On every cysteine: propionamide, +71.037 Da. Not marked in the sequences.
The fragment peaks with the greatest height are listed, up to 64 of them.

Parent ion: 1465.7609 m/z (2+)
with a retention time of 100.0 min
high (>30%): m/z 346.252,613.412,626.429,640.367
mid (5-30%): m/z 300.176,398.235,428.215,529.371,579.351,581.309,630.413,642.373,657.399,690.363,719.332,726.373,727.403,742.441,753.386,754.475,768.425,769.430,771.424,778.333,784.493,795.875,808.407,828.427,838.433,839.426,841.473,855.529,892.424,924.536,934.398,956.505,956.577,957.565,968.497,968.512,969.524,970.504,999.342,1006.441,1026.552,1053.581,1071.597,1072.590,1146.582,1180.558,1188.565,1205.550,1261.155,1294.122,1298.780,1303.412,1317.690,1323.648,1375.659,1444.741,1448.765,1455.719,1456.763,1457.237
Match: AQVIDLQAEGYWEELLDTTQPAIVVK picked at isotope +1 [45%]; else other [55%]
Precursor neutral mass: 2929.507 Da (M+1 peak)
Matched peaks:
ion	m/z
y5	529.37
y6	626.43
y7	754.48
y8	855.53
y9	956.58
y10	1071.60
b6	640.37
b7	768.43
b9	968.51
y14-H2O++	769.43
p-NH3++	1456.76
int(DLQA)	428.22

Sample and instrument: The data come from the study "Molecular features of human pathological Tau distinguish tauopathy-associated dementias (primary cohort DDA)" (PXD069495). Material from Homo sapiens was analysed. Recorded for this sample: material: cerebral cortex; clinical group: Alzheimer disease; extract: sarkosyl-insoluble fraction. Proteolysis: trypsin. The mass spectrometer was timsTOF Pro.